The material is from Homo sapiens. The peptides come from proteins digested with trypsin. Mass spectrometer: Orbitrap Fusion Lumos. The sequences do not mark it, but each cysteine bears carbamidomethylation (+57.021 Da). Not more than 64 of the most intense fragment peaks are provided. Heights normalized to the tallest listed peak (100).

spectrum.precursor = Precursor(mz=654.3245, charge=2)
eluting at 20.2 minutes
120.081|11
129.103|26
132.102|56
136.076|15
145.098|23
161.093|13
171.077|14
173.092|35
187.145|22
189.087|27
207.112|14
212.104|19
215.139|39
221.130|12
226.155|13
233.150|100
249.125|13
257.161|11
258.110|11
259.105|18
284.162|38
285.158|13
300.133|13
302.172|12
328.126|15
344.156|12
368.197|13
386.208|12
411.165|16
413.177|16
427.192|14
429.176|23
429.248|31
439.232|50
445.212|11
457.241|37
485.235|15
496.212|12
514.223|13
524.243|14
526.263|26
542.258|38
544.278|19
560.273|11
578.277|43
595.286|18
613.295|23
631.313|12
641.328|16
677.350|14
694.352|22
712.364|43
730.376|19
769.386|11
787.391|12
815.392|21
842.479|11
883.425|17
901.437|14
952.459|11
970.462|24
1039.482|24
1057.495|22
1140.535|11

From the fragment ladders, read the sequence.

The 2+ precursor at m/z 654.3245 corresponds to a neutral mass of 1306.634 Da.

With water plus a proton (19.018) as the starting point, the y ladder from the C-terminus reads:
y1 132.102: +113.084 = L/I
y2 233.150: +101.048 = T
y? 578.277: +345.127 = a gap (residues unknown)
y? 677.350: +99.073 = V
The last y ion falls 630.29 short of MH+, which corresponds to a gap (residues unknown)

b series, reading in from the N-terminus, initial value a proton (1.007):
b2 173.092: +172.085 = a gap that fits A + T (order open)
b? 344.156: +171.064 = a gap that fits G + N (order open)
b? 457.241: +113.085 = L/I
b? 544.278: +87.037 = S
b? 631.313: +87.035 = S
b? 730.376: +99.063 = V
b? 787.391: +57.015 = G
b? 901.437: +114.046 = maybe N, or G + G

Joining the ladders at b 901.437 and y 233.150: 174.06 = maybe S + S

Partial sequence: (172.085 Da)(171.064 Da)LSSVG(114.046 Da)(174.06 Da)TL. Read L as L or I.

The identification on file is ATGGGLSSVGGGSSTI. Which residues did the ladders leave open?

172.085 Da is AT, whose residues add up to 172.085.
171.064 Da is GGG, whose residues add up to 171.064.
114.046 Da is GG, whose residues add up to 114.043.
174.06 Da is SS, whose residues add up to 174.064.
Its calculated mass is 1306.636 Da, and the precursor gives 1306.634.

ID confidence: 99%
Peak identities: 132.102 y1; 145.098 a2; 161.093 int(ST-CO); 171.077 int(ST-H2O); 173.092 b2; 189.087 int(ST); 212.104 b3-H2O; 215.139 y2-H2O; 233.150 y2; 259.105 int(GGGS); 285.158 int(GGGL); 302.172 y3-H2O; 344.156 b5; 429.248 a6; 439.232 b6-H2O; 457.241 b6; 526.263 b7-H2O; 544.278 b7; 560.273 y7-H2O; 578.277 y7; 613.295 b8-H2O; 631.313 b8; 677.350 y8; 712.364 b9-H2O; 730.376 b9; 769.386 b10-H2O; 787.391 b10; 883.425 b12-H2O; 901.437 b12; 970.462 b13-H2O; 1057.495 b14-H2O